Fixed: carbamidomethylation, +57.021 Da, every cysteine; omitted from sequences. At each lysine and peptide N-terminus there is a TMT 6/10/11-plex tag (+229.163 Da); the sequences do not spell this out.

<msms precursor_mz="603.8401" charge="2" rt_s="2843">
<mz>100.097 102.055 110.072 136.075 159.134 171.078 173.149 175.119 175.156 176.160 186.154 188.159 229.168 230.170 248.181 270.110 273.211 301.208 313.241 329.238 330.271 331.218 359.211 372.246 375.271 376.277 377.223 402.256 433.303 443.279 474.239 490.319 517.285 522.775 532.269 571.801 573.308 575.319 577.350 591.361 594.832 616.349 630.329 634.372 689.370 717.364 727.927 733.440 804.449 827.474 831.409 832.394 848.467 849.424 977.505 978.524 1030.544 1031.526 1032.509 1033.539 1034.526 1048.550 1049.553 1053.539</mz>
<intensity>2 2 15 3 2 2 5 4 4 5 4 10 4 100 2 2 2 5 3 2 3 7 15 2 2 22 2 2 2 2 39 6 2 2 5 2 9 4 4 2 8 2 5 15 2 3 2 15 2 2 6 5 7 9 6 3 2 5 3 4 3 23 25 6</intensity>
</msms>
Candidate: EDVGSNK
Confidence: 99%
Modified residues: only the fixed ones; Elemental formula: C45[13C]8H89N11[15N]2O18; Calculated mass: 1205.6658 Da; Error: -0.1 ppm; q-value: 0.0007; Observed mass: 1205.666 Da; Order taken from the database: none
Identified fragments:
intact tag	230.170
b2	474.239
y1	376.277
y5	733.440
b1	359.211
y4	634.372
b3	573.308
precursor-H2O++	594.832
y6	848.467
a1	331.218
b6	831.409
y2	490.319
b4	630.329
y3	577.350
b5	717.364
imm. E	102.055
a5	689.370

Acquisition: The specimen is from Canis lupus familiaris. Digestion protease: trypsin. Analysis was carried out on Q Exactive Plus.